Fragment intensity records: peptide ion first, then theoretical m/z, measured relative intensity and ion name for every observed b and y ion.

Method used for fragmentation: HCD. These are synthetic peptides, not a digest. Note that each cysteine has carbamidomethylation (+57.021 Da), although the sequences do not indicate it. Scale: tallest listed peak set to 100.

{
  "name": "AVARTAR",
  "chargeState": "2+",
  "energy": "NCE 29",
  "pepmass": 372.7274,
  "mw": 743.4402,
  "mz": [171.113, 175.119, 287.675, 337.209, 347.204, 398.251, 570.336],
  "int": [53, 100, 8, 15, 27, 9, 13],
  "ion": ["b_2", "y_1", "y_5++", "y_6++", "y_3", "b_4", "b_6"]
}

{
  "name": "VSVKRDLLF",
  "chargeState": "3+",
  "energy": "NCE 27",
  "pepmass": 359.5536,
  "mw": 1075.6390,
  "mz": [166.086, 187.108, 279.170, 343.203, 396.242, 399.745, 445.777, 456.287, 489.293, 663.382, 685.399, 791.477, 798.483],
  "int": [100, 22, 11, 10, 6, 10, 11, 17, 91, 4, 8, 18, 12],
  "ion": ["y_1", "b_2", "y_2", "b_6++", "y_6++", "b_7++", "y_7++", "b_8++", "y_8++", "y_5", "b_6", "y_6", "b_7"]
}

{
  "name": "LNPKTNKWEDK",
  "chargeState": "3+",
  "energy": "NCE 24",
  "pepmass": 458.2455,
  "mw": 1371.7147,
  "mz": [147.113, 228.134, 262.140, 289.134, 353.182, 391.182, 460.727, 491.777, 524.775, 556.298, 573.301, 577.262, 613.812, 630.323, 705.357, 796.468, 819.400, 920.447, 1048.542],
  "int": [3, 17, 3, 1, 1, 1, 1, 1, 2, 1, 100, 3, 2, 17, 1, 1, 1, 3, 1],
  "ion": ["y_1", "b_2", "y_2", "y_4++", "y_5++", "y_3", "y_7++", "b_8++", "y_8++", "b_9++", "y_9++", "y_4", "b_10++", "y_10++", "y_5", "b_7", "y_6", "y_7", "y_8"]
}

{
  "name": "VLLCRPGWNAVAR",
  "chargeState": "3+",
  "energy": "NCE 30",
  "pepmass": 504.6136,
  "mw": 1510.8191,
  "mz": [175.119, 213.160, 246.156, 345.224, 370.218, 416.262, 435.733, 486.274, 513.783, 530.305, 593.799, 650.341, 706.883, 870.458],
  "int": [7, 12, 1, 2, 1, 2, 1, 2, 4, 2, 31, 100, 31, 6],
  "ion": ["y_1", "b_2", "y_2", "y_3", "b_6++", "y_4", "y_8++", "b_4", "y_9++", "y_5", "y_10++", "y_11++", "y_12++", "y_8"]
}

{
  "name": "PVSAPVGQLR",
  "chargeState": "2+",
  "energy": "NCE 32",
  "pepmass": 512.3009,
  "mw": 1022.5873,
  "mz": [175.119, 197.128, 284.160, 288.203, 335.206, 355.198, 370.724, 473.283, 572.352, 669.404, 740.441, 827.473, 926.542],
  "int": [4, 25, 14, 1, 6, 6, 1, 5, 3, 66, 14, 100, 16],
  "ion": ["y_1", "b_2", "b_3", "y_2", "y_6++", "b_4", "y_7++", "y_4", "y_5", "y_6", "y_7", "y_8", "y_9"]
}

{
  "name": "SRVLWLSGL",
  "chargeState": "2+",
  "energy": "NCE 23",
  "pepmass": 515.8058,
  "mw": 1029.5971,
  "mz": [132.102, 189.123, 244.140, 276.155, 321.690, 343.209, 378.232, 389.239, 421.748, 450.259, 456.293, 575.319, 642.372, 688.403, 755.456, 787.471, 842.488, 899.510],
  "int": [28, 63, 3, 57, 2, 2, 7, 18, 8, 6, 26, 13, 42, 1, 100, 1, 76, 38],
  "ion": ["y_1", "y_2", "b_2", "y_3", "b_5++", "b_3", "b_6++", "y_4", "b_7++", "b_8++", "b_4", "y_5", "b_5", "y_6", "b_6", "y_7", "b_7", "b_8"]
}

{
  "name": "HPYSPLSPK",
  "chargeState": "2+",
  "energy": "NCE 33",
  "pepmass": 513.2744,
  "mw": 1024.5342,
  "mz": [147.113, 235.119, 244.166, 291.637, 331.198, 398.182, 444.282, 444.745, 485.214, 541.334, 628.366, 695.351, 782.383, 791.430, 879.436, 888.483],
  "int": [23, 73, 100, 2, 32, 4, 2, 51, 11, 40, 44, 7, 12, 42, 4, 86],
  "ion": ["y_1", "b_2", "y_2", "b_5++", "y_3", "b_3", "y_4", "y_8++", "b_4", "y_5", "y_6", "b_6", "b_7", "y_7", "b_8", "y_8"]
}

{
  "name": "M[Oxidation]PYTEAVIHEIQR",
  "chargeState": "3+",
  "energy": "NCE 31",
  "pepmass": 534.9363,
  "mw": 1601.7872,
  "mz": [175.119, 245.095, 303.178, 341.685, 398.227, 408.159, 416.262, 447.761, 483.280, 545.304, 547.801, 594.274, 598.325, 679.857, 682.363, 709.286, 728.383, 795.447, 808.355, 894.516, 921.439, 965.553, 1094.595, 1195.643],
  "int": [23, 11, 4, 79, 32, 10, 24, 16, 30, 69, 37, 4, 100, 59, 99, 18, 64, 59, 14, 17, 4, 13, 11, 4],
  "ion": ["y_1", "b_2", "y_2", "y_5++", "y_6++", "b_3", "y_3", "y_7++", "y_8++", "y_4", "y_9++", "b_10++", "y_10++", "y_11++", "y_5", "b_6", "y_12++", "y_6", "b_7", "y_7", "b_8", "y_8", "y_9", "y_10"]
}

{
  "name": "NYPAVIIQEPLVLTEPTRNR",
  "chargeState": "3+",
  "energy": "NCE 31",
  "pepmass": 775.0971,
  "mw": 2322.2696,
  "mz": [175.119, 278.114, 289.162, 322.185, 375.166, 446.203, 545.272, 643.363, 648.375, 712.896, 776.926, 833.468, 873.454, 890.010, 939.544, 975.063, 986.538, 1023.589, 1295.743],
  "int": [6, 14, 1, 1, 8, 3, 4, 6, 30, 18, 48, 85, 1, 94, 42, 26, 2, 100, 3],
  "ion": ["y_1", "b_2", "y_2", "y_5++", "b_3", "b_4", "b_5", "y_5", "y_11++", "y_12++", "y_13++", "y_14++", "y_7", "y_15++", "y_16++", "y_17++", "y_8", "y_18++", "y_11"]
}

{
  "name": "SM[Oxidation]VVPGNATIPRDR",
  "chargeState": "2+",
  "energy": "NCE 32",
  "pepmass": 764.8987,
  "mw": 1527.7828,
  "mz": [175.119, 235.075, 290.146, 334.143, 433.212, 543.300, 548.797, 598.331, 647.865, 1096.586, 1354.678],
  "int": [34, 56, 3, 65, 6, 25, 100, 24, 7, 65, 5],
  "ion": ["y_1", "b_2", "y_2", "b_3", "b_4", "y_4", "y_10++", "y_11++", "y_12++", "y_10", "b_13"]
}

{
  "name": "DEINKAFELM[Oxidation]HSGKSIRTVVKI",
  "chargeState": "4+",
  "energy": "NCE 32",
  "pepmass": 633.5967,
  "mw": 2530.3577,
  "mz": [132.102, 245.077, 260.197, 358.161, 442.273, 491.285, 528.980, 550.861, 571.994, 594.377, 621.017, 644.696, 662.907, 687.394, 725.041, 725.409, 758.063, 763.103, 792.966, 800.762, 931.022, 947.447],
  "int": [59, 100, 27, 26, 16, 6, 4, 7, 4, 22, 5, 21, 40, 17, 10, 32, 25, 11, 7, 37, 6, 14],
  "ion": ["y_1", "b_2", "y_2", "b_3", "y_12+++", "y_13+++", "y_14+++", "y_10++", "y_15+++", "y_11++", "y_16+++", "y_17+++", "y_12++", "y_18+++", "b_19+++", "y_19+++", "b_20+++", "y_20+++", "y_14++", "b_21+++", "y_16++", "b_8"]
}

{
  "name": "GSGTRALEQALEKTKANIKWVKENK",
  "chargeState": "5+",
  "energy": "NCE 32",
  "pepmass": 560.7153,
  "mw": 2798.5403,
  "mz": [131.081, 145.061, 147.113, 230.119, 261.156, 322.180, 386.701, 390.198, 402.224, 450.730, 459.231, 466.272, 486.249, 518.293, 529.651, 530.268, 572.665, 579.835, 610.360, 615.354, 617.362, 634.039, 643.352, 666.376, 676.725, 679.401, 719.739, 729.925, 772.395, 793.972, 803.441, 858.494, 915.036, 931.536, 950.554],
  "int": [6, 79, 65, 8, 64, 5, 11, 16, 30, 11, 11, 22, 12, 47, 23, 19, 25, 9, 74, 33, 39, 100, 55, 16, 38, 20, 14, 45, 43, 32, 78, 30, 12, 18, 10],
  "ion": ["y_2++", "b_2", "y_1", "b_5++", "y_2", "b_7++", "b_8++", "y_3", "y_6++", "b_9++", "b_5", "y_7++", "b_10++", "y_4", "y_13+++", "b_6", "y_14+++", "y_9++", "y_15+++", "y_10++", "y_5", "y_16+++", "b_7", "b_19+++", "y_17+++", "y_11++", "y_18+++", "y_12++", "b_8", "y_13++", "y_6", "y_14++", "y_15++", "y_7", "y_16++"]
}

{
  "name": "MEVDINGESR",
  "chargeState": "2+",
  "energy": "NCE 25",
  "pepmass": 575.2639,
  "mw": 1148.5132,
  "mz": [175.119, 261.090, 262.151, 338.175, 360.159, 391.194, 395.688, 445.222, 448.215, 475.186, 509.744, 562.258, 588.270, 675.342, 702.313, 759.334, 790.369, 888.377, 889.437, 975.409, 1018.480],
  "int": [1, 100, 7, 1, 18, 2, 1, 10, 14, 16, 3, 44, 5, 24, 2, 1, 65, 1, 94, 1, 17],
  "ion": ["y_1", "b_2", "y_2", "y_6++", "b_3", "y_3", "y_7++", "y_8++", "y_4", "b_4", "y_9++", "y_5", "b_5", "y_6", "b_6", "b_7", "y_7", "b_8", "y_8", "b_9", "y_9"]
}